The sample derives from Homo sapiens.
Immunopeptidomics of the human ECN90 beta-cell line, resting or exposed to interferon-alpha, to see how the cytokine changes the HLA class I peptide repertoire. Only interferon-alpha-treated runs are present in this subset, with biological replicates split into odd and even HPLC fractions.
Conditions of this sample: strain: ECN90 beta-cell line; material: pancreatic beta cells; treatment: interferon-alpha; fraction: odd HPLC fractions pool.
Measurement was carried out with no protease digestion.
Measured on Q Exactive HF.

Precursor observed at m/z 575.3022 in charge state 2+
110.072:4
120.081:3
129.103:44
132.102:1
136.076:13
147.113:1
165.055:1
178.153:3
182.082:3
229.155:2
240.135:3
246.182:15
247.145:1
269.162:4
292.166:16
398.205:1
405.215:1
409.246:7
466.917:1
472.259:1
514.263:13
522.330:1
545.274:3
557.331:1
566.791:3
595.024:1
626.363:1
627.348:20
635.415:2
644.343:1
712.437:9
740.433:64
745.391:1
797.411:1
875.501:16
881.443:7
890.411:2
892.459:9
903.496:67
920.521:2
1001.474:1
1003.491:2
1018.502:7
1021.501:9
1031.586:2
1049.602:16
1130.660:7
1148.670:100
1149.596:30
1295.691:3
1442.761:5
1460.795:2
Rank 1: KEFTVFEHI (0.90)
Mods: none; Elemental formula: C55H80N12O15; Theoretical neutral mass: 1148.5866 Da; Error: +2.8 ppm; Bond coverage: 8 of 8; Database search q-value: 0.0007; Protein: Arrestin domain-containing protein 3 (ARRDC3, Q96B67); Taxon: Homo sapiens; Order not shown by the fragments: none
Peak identities: y1+ 132.102 | y2+ 269.162 | y3+ 398.205 | y4+ 545.274 | y5+ 644.343 | y6+ 745.391 | y7+ 892.459 | y8+ 1021.501 | b3+ 405.215 | b7+ 881.443 | b8+ 1018.502 | y8-H2O+ 1003.491 | b2-H2O+ 240.135 | b8-NH3+ 1001.474 | precursor-NH3++ 566.791 | precursor+ 1149.596 | imm. H 110.072 | imm. F 120.081